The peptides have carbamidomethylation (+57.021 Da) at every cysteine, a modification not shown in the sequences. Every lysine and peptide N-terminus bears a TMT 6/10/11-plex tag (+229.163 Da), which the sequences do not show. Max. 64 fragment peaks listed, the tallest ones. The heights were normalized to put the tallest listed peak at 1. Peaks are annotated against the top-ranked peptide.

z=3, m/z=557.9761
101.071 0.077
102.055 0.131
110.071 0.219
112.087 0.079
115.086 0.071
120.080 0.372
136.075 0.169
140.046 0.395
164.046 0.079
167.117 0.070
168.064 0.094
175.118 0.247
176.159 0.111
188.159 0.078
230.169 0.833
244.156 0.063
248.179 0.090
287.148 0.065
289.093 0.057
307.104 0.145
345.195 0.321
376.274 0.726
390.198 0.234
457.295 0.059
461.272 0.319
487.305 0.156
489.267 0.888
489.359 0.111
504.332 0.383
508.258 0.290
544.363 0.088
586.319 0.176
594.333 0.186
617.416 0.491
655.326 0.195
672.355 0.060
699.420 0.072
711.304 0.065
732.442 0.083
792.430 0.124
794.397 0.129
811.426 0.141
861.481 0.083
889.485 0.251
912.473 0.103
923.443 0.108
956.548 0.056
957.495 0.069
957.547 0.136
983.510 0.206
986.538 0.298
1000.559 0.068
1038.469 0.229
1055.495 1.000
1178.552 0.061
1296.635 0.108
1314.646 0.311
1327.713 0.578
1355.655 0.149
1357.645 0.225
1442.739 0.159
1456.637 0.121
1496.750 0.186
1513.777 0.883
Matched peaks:
- immonium Q, 101.071
- immonium E, 102.055
- immonium R-NH3, 112.087
- immonium F, 120.080
- immonium Y, 136.075
- cleaved tag, 230.169
- y2-NH3++, 244.156
- b1, 345.195
- y1, 376.274
- y2-NH3, 487.305
- y2, 504.332
- b2, 508.258
- y3, 617.416
- b3, 655.326
- y4, 732.442
- b4-NH3, 794.397
- b4, 811.426
- y5, 861.481
- b5-NH3, 923.443
- y6-NH3, 1000.559
- b6-NH3, 1038.469
- b6, 1055.495
- b8, 1296.635
- y8, 1327.713
Rank 1: DYFREDLQK (confidence 99%)
Modifications: only the fixed ones
Chemical formula: C70[13C]8H120N16[15N]2O22
Theoretical neutral mass: 1670.9034 Da
Share of listed intensity explained: 48%
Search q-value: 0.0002
Protein: Uncharacterized protein (NEMVEDRAFT_v1g168575, A7SBA3)
Organism: Nematostella vectensis
Order not shown by the fragments: none

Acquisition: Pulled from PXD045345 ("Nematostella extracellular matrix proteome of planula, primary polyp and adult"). Organism of origin: Nematostella vectensis. Sample details: material: decellularized mesoglea (extracellular matrix). The sample was digested using trypsin. Instrument for these spectra: Q Exactive.